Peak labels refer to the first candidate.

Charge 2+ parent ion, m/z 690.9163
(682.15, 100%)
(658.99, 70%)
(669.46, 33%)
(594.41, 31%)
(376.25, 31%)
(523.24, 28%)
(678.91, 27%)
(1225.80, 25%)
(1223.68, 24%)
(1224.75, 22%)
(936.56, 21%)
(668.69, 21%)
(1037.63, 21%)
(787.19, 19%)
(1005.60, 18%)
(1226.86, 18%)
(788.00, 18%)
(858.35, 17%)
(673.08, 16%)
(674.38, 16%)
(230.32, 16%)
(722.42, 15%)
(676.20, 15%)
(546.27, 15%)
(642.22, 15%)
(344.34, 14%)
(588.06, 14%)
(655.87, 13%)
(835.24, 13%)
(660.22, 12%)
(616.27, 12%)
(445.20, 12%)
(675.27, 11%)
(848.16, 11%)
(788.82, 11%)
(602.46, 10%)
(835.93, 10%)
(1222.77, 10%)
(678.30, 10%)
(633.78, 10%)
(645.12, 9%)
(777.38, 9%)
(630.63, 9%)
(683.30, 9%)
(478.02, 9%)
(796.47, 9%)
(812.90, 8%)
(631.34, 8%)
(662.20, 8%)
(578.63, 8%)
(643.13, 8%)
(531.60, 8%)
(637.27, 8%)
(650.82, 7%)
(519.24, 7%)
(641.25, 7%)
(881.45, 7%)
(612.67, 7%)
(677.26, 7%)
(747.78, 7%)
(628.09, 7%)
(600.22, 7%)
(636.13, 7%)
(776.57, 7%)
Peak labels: y1 = 376.25 | y2 = 523.24 | y3 = 594.41 | y4 = 722.42 | y6 = 936.56 | y7 = 1037.63 | y7^2+ = 519.24 | b1 = 344.34 | b2 = 445.20 | b3 = 546.27 | b6 = 858.35 | b7 = 1005.60 | b4-H2O = 641.25 | precursor-H2O^2+ = 682.15
ID: [+229.1629]-NTTLQAFK[+229.1629] (99%)
Modified residues: a TMT 6/10/11-plex tag on the N-terminus and a TMT 6/10/11-plex tag on K8 | Theoretical neutral mass: 1379.8178 Da | Cleavages seen: 7 of 7 | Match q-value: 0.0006 | Taxon: Paratrimastix pyriformis | Precursor neutral mass: 1379.818 Da | Residues whose order the peaks leave open: none

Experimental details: Sample: Paratrimastix pyriformis. Experimental condition: material: cells; tmt channels: differential centrifugation subcellular fractions (LOPIT). The proteins were cleaved with trypsin. Fragment spectra were generated by CID and measured on Orbitrap Fusion. The fragment scans are low resolution (about ±0.5 m/z).